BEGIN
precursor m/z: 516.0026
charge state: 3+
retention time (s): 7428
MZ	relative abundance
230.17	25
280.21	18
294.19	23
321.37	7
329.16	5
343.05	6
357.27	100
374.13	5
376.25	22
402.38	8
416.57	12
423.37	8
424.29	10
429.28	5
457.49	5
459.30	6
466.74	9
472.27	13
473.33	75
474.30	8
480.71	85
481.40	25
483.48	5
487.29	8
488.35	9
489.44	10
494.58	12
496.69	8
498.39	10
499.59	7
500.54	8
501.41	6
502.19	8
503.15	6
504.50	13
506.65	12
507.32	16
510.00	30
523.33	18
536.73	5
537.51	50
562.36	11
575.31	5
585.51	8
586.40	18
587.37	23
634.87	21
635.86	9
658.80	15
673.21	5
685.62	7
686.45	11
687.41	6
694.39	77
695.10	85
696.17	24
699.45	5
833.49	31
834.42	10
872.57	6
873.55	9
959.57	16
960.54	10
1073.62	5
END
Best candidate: (tmt)-K(tmt)PFEIPK(tmt)
Confidence: 98%
Elemental formula: C66[13C]12H127N12[15N]3O16
Monoisotopic mass: 1544.9899 Da
Measured neutral mass: 1544.986 Da
Specificity: one end was not made by the enzyme
Annotated peaks: y1 (376.25), y2 (473.33), y3 (586.40), y6 (959.57), b1 (587.37), b5 (1073.62), b5(2+) (537.51), b1(2+) or y3(2+) (294.19), b4(2+) or y6(2+) (480.71), precursor-H2O(3+) (510.00), y2+i (474.30)

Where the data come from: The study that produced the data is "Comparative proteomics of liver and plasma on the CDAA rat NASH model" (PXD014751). Source organism: Rattus norvegicus. Sample details: strain: Han Wistar (RjHan:WI); time: 12 weeks on diet; diet: CDAA and CSAA animals mixed in one TMT plex. Digestion protease: trypsin. Peptides were fragmented with CID and the spectra were recorded on Orbitrap Fusion Lumos. Fragment tolerance: 0.5 m/z.